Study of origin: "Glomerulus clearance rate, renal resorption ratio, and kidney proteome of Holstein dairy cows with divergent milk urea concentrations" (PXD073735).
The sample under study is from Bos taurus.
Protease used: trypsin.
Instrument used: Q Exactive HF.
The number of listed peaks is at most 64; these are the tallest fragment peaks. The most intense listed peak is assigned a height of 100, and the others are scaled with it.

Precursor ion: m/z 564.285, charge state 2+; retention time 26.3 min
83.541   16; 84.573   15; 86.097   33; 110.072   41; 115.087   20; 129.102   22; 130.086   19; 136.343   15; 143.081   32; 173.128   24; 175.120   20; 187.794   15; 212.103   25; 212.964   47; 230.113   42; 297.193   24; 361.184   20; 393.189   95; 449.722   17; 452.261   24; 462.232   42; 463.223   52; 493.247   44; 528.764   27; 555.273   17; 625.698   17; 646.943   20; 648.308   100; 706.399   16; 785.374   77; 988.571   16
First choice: AASLHWTGER, probability 99%
Modifications: none
Formula: C49H74N16O15
Calculated monoisotopic mass: 1126.5520 Da
Intensity explained: 66%
Protein: Succinate dehydrogenase [ubiquinone] cytochrome b small subunit, mitochondrial (SDHD, Q95123)
Species: Bos taurus
Order taken from the database: G8-E9
Marked peaks: 175.120 -> y1+, 361.184 -> y3+, 462.232 -> y4+, 648.308 -> y5+, 785.374 -> y6+, 393.189 -> y6++, 449.722 -> y7++, 493.247 -> y8++, 528.764 -> y9++, 143.081 -> b2+, 230.113 -> b3+, 212.103 -> b3-H2O+, 115.087 -> a2+, 555.273 -> parent-H2O++, 86.097 -> imm. L/I, 110.072 -> imm. H